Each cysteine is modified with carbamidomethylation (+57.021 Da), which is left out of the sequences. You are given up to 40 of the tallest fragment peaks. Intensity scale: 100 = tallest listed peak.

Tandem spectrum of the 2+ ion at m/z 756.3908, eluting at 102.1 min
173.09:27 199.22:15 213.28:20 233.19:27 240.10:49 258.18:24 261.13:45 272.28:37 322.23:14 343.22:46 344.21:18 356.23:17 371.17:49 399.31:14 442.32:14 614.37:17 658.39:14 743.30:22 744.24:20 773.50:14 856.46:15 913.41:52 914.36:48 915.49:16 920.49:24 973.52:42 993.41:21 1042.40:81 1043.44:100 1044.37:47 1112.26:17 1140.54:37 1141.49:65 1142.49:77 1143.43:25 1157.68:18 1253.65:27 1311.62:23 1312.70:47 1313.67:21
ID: VTGLVEGLEYEFR
Confidence: 99%
Modifications: none
Molecular formula: C69H106N16O22
Mass error: +0.2 ppm
Explained intensity: 49%
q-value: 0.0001
Protein: Titin isoform X1 (ttn.2, A0AC58GHF7)
Protein positions: 18936-18948
Precursor neutral mass: 1510.767 Da
Residues the ladder does not order: V1-T2, Y10-E11, F12-R13
What each peak is:
b10-H2O 1043.44
y8 1042.40
y9 1141.49
y7 913.41
b4 371.17
b3-H2O 240.10
b10-H2O M+1 1044.37
a4 343.22
a2 173.09
b3 258.18
y11 1311.62
y5 743.30
y4 614.37
y6 856.46
y2 322.23
a5 442.32

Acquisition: The material is from Danio rerio. Sample conditions: material: extracellular vesicles. Protease used: trypsin. Instrument: LTQ Orbitrap (fragmentation by HCD). Expect fragment mass errors of up to 0.5 m/z.